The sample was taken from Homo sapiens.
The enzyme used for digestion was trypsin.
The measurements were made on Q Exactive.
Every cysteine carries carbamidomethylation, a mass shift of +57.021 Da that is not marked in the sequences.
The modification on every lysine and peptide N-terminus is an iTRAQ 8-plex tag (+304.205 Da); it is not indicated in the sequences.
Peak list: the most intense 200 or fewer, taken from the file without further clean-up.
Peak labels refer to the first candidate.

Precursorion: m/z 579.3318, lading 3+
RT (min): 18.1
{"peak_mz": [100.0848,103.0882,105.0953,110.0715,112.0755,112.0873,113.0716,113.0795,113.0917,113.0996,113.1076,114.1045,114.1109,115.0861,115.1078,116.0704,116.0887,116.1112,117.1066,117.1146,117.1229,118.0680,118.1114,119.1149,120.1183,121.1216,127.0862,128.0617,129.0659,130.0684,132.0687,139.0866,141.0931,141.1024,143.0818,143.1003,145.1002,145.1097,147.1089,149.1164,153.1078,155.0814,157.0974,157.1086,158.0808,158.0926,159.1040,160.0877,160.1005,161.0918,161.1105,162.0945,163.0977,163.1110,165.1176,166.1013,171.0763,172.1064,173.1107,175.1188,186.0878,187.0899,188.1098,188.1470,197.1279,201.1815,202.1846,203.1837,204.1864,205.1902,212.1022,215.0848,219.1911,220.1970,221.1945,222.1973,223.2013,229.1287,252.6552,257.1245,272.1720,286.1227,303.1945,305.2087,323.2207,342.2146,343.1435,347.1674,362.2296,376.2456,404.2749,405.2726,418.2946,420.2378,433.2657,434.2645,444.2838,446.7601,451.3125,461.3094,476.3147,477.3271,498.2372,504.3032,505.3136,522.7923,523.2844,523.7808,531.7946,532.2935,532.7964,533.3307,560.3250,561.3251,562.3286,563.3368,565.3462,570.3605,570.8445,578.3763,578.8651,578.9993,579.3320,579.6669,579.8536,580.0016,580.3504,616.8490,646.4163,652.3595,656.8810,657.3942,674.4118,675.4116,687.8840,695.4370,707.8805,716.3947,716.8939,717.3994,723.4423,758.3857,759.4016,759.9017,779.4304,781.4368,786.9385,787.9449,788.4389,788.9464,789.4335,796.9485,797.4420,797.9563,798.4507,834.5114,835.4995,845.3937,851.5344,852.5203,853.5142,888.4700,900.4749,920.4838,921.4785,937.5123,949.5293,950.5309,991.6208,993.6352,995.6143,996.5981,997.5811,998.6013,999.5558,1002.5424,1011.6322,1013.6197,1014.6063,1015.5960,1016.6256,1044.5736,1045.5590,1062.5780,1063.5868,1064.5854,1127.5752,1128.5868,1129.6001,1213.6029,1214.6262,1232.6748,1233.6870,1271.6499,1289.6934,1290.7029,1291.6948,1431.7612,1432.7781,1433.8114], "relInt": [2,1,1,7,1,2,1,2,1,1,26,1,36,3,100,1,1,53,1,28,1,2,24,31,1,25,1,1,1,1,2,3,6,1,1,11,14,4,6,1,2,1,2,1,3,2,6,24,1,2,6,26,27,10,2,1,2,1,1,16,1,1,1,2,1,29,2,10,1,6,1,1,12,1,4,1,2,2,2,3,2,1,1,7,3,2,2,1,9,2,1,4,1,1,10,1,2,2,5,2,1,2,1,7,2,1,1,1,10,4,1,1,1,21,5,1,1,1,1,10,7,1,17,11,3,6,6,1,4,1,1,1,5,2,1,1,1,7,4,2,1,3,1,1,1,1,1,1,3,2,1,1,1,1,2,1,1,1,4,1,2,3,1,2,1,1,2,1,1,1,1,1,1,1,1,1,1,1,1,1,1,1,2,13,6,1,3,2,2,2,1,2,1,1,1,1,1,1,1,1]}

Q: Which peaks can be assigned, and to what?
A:
- 112.09: immonium R-NH3
- 113.11: tag reporter
- 114.10: tag reporter
- 114.11: tag reporter
- 115.11: tag reporter
- 116.11: tag reporter
- 117.11: tag reporter
- 117.11: tag reporter
- 117.12: tag reporter
- 118.11: tag reporter
- 119.11: tag reporter
- 120.12: tag reporter
- 121.12: tag reporter
- 157.11: y1-H2O
- 158.09: y1-NH3
- 175.12: y1
- 305.21: cleaved tag
- 347.17: y3
- 362.23: b1
- 405.27: a2
- 433.27: b2
- 446.76: y5²⁺
- 476.31: a3
- 504.30: b3
- 522.79: y7-H2O²⁺
- 523.28: y7-NH3²⁺
- 531.79: y7²⁺
- 532.29: y7²⁺ iso1
- 532.80: y7²⁺ iso2
- 533.33: a4
- 561.33: b4
- 562.33: b4 iso1
- 563.34: b4 iso2
- 579.33: precursor³⁺
- 579.67: precursor³⁺ iso1
- 580.00: precursor³⁺ iso2
- 616.85: y9²⁺
- 646.42: a5
- 652.36: y10²⁺
- 674.41: b5
- 675.41: b5 iso1
- 687.88: y11²⁺
- 781.44: b11²⁺
- 888.47: internal P[+15.9949]GP[+15.9949]KGD
- 949.53: y6
- 950.53: y6 iso1
- 1044.57: y7-H2O
- 1045.56: y7-NH3
- 1062.58: y7
- 1063.59: y7 iso1
- 1064.59: y7 iso2
- 1232.67: y9
- 1233.69: y9 iso1

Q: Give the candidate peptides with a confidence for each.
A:
* GAAGLP[+15.9949]GP[+15.9949]KGDR: 0.90